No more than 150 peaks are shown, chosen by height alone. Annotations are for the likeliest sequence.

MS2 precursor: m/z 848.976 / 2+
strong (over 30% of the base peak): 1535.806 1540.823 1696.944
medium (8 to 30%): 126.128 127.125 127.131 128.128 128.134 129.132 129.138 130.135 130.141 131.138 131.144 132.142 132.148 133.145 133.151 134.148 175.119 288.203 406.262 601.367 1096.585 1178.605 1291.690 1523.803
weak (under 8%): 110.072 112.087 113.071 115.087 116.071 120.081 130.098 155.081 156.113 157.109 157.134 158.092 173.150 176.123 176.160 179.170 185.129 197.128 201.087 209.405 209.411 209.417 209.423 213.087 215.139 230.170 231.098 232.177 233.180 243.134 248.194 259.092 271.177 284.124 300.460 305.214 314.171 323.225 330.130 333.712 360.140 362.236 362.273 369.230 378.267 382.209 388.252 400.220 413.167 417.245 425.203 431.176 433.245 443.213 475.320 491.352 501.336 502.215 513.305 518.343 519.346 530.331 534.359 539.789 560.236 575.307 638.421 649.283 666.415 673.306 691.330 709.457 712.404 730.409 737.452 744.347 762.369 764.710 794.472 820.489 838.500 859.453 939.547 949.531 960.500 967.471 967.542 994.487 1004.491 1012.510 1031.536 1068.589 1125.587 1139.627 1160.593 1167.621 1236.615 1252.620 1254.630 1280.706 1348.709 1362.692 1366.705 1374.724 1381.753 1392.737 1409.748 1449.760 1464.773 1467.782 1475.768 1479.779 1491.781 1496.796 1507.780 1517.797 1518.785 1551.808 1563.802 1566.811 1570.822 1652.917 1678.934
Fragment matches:
  112.087 imm(R-NH3)
  120.081 imm(F)
  126.128 tag reporter
  127.125 tag reporter
  127.131 tag reporter
  128.128 tag reporter
  128.134 tag reporter
  129.132 tag reporter
  129.138 tag reporter
  130.135 tag reporter
  130.141 tag reporter
  131.138 tag reporter
  131.144 tag reporter
  132.142 tag reporter
  132.148 tag reporter
  133.145 tag reporter
  133.151 tag reporter
  134.148 tag reporter
  157.109 y1-H2O
  158.092 y1-NH3
  175.119 y1
  176.123 y1 M+1
  271.177 y2-NH3
  288.203 y2
  305.214 cleaved tag
  314.171 EAL internal
  330.130 EEA internal
  360.140 TEE internal
  378.267 a1
  400.220 y3-NH3
  406.262 b1
  417.245 y3
  431.176 ATEE internal
  433.245 LFAT internal
  443.213 EEAL internal
  491.352 a2
  501.336 b2-H2O
  513.305 y4-NH3
  519.346 b2
  530.331 y4
  601.367 y5
  638.421 a3
  666.415 b3
  709.457 a4
  712.404 y6-H2O
  730.409 y6
  737.452 b4
  820.489 b5-H2O
  838.500 b5
  859.453 y7
  939.547 a6
  949.531 b6-H2O
  960.500 y8
  967.542 b6
  1031.536 y9
  1068.589 a7
  1096.585 b7
  1139.627 a8
  1160.593 y10-H2O
  1167.621 b8
  1178.605 y10
  1280.706 b9
  1291.690 y11
  1381.753 a10
  1409.748 b10
  1696.944 precursor
Proposed peptide: (tmtpro)-TLFATEEALEIR
P(correct): 99%
PTMs: a TMTpro tag on the N-terminus | Monoisotopic mass: 1695.9368 Da | Share of listed intensity explained: 71% | Cleavages seen: 11 of 11 | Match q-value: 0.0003 | Protein match: Unconventional myosin-Ic (MYO1C, A0A9F2R652) | Protein's organism: Python bivittatus | Order not fixed by the main ion series: none

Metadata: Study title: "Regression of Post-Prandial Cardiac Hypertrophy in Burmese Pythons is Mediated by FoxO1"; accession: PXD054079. The sample under study is from Python bivittatus. Experimental condition: material: heart ventricle tissue; mixed: pooled feeding timepoints (TMT multiplex). The proteins underwent trypsin digestion. Acquired on Q Exactive HF-X. Charge deconvolution was applied to those fragments whose charge was readable.